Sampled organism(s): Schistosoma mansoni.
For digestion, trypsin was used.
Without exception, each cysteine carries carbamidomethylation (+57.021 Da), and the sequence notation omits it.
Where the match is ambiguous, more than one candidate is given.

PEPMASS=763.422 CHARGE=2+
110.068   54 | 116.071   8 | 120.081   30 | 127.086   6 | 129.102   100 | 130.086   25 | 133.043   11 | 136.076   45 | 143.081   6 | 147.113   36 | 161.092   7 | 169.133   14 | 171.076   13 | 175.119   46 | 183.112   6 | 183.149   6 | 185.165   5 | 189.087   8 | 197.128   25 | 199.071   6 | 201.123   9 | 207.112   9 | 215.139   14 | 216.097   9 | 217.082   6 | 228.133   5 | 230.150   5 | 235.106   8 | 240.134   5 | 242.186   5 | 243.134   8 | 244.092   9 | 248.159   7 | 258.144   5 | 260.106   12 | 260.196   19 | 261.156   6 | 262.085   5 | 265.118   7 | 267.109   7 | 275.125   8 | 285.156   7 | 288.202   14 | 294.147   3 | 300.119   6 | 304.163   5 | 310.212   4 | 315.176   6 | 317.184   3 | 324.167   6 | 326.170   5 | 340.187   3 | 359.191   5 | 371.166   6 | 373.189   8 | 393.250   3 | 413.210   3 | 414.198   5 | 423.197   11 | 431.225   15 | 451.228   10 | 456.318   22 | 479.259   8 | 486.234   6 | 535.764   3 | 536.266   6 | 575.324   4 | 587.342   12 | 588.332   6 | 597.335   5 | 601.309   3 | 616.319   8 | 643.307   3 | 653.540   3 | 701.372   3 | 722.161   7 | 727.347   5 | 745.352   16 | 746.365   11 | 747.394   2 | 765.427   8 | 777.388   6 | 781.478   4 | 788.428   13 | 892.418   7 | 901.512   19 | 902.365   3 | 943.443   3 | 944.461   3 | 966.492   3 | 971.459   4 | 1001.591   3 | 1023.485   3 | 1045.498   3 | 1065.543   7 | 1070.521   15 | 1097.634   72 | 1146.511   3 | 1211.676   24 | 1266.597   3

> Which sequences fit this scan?
EIVHHEPEVPVIK (prob. 98%)

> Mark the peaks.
{"y1+": 147.11, "y2+": 260.20, "y4+": 456.32, "y7+": 781.48, "b2+": 243.13, "b4+": 479.26, "b5+": 616.32, "b6+": 745.35, "b6++": 373.19, "b8+": 971.46, "b8++": 486.23, "b9+": 1070.52, "b9++": 535.76, "y1-H2O+": 129.10, "y1-NH3+": 130.09, "y2-H2O+": 242.19, "b6-H2O+": 727.35, "a2+": 215.14}

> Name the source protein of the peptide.
60S ribosomal protein L7a (A0A3Q0KV34), residues 16 to 28.

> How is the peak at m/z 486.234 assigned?
The peak at m/z 486.234 belongs to b8++, i.e. the first 8 residues (EIVHHEPE), charge 2+.

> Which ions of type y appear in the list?
y1, y2, y4 and y7.

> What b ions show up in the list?
b2, b4, b5, b6, b8 and b9.